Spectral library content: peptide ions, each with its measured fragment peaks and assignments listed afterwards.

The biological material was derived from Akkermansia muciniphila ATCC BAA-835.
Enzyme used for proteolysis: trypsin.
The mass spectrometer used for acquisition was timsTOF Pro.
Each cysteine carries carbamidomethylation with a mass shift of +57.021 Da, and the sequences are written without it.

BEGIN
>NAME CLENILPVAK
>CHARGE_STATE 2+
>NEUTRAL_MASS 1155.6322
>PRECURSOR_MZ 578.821
# mass/charge,Rel. Int.,assignment
1157.589,0.04,
1156.641,0.53,precursor
1138.622,0.19,
998.613,0.02,
996.582,0.03,
960.569,0.02,
922.470,0.03,b8-NH3
894.488,0.15,
886.503,0.02,
883.522,0.52,y8
865.503,0.11,y8-H2O
806.466,0.03,
764.394,0.05,
754.478,0.41,y7
743.372,0.08,b6
737.444,0.03,y7-NH3
725.348,0.04,
700.427,0.02,
666.377,0.04,
650.416,0.04,
640.436,0.14,y6
630.287,0.25,b5
613.266,0.14,b5-NH3
612.275,0.03,b5-H2O
602.297,0.14,a5
585.271,0.07,
580.850,0.02,
580.824,0.02,
571.310,0.02,
561.303,0.04,
539.278,0.03,
535.808,0.02,
527.353,0.44,y5
517.210,0.11,b4
509.351,0.03,
508.760,0.02,
499.300,0.03,
498.808,0.03,y9 2+
494.329,0.03,
489.210,0.02,a4
470.259,0.07,int LENI
453.228,0.02,
452.248,0.04,
442.264,0.06,y8 2+
415.261,0.03,
414.270,1.00,y4
414.226,0.02,
403.165,0.23,b3
387.094,0.03,
385.130,0.03,
357.177,0.09,int LEN
356.150,0.02,
327.201,0.02,
317.218,0.02,y3
275.120,0.02,
274.123,0.09,b2
269.173,0.02,
268.161,0.03,
257.094,0.02,
246.127,0.45,a2
230.076,0.02,
229.136,0.02,
229.104,0.03,
218.150,0.04,y2
END
Assignment confidence: secure, 99%

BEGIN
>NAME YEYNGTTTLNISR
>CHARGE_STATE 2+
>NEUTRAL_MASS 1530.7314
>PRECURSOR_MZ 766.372
# mass/charge,Rel. Int.,assignment
1531.742,1.00,precursor
1495.706,0.10,
1479.679,0.02,
1372.750,0.01,
1368.672,0.05,y12
1351.653,0.02,y12-NH3
1350.657,0.02,y12-H2O
1332.641,0.02,
1239.630,0.25,y11
1221.611,0.15,y11-H2O
1203.599,0.04,
1076.567,0.10,y10
962.526,0.12,y9
944.503,0.01,
912.360,0.02,
905.502,0.08,y8
811.320,0.02,b7-H2O
804.453,0.17,y7
794.299,0.01,
786.439,0.01,y7-H2O
757.361,0.15,precursor-H2O 2+
756.879,0.01,
748.353,0.03,
728.286,0.03,b6
710.267,0.05,
703.407,0.13,y6
693.247,0.02,
683.265,0.02,
630.339,0.01,
628.243,0.02,
627.235,0.01,b5
611.307,0.07,y11-H2O 2+
610.210,0.01,b5-NH3
602.361,0.09,y5
592.203,0.02,
570.218,0.08,b4
552.197,0.02,
547.206,0.01,
542.216,0.02,
538.787,0.01,y10 2+
529.781,0.01,y10-H2O 2+
525.194,0.02,
519.217,0.01,
489.277,0.10,y4
456.175,0.07,b3
436.184,0.01,int YNGT
391.159,0.01,
375.234,0.03,y3
294.103,0.02,
293.112,0.17,b2
278.114,0.02,int YN
265.118,0.10,a2
262.149,0.04,y2
END
Assignment confidence: secure, 99%